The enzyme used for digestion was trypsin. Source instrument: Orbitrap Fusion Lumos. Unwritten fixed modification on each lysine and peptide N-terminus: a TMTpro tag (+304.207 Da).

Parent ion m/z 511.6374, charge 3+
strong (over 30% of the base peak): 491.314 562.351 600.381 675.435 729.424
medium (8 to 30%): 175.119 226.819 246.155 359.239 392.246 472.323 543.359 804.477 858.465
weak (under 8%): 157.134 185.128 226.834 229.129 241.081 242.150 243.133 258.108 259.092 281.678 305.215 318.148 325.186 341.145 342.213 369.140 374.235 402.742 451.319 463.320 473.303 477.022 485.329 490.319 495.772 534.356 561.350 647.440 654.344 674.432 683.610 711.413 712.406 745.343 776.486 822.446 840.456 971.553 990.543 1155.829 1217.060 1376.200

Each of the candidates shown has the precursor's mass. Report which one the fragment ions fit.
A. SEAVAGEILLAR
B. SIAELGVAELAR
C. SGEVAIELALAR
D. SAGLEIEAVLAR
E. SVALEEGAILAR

Answer: E, SVALEEGAILAR.

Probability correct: 99%
Ions assigned: 157.134 -> int. AL-CO, 175.119 -> y1+, 185.128 -> int. AL, 229.129 -> y2-NH3+, 241.081 -> int. EE-H2O, 242.150 -> int. GAI, 243.133 -> int. LE, 246.155 -> y2+, 258.108 -> int. EGA, 259.092 -> int. EE, 305.215 -> whole tag, 342.213 -> y3-NH3+, 359.239 -> y3+, 392.246 -> b1+, 463.320 -> a2+, 472.323 -> y4+, 473.303 -> b2-H2O+, 491.314 -> b2+, 534.356 -> a3+, 543.359 -> y5+, 562.351 -> b3+, 600.381 -> y6+, 647.440 -> a4+, 675.435 -> b4+, 711.413 -> y7-H2O+, 729.424 -> y7+, 776.486 -> a5+, 804.477 -> b5+, 840.456 -> y8-H2O+, 858.465 -> y8+, 971.553 -> y9+, 990.543 -> b7+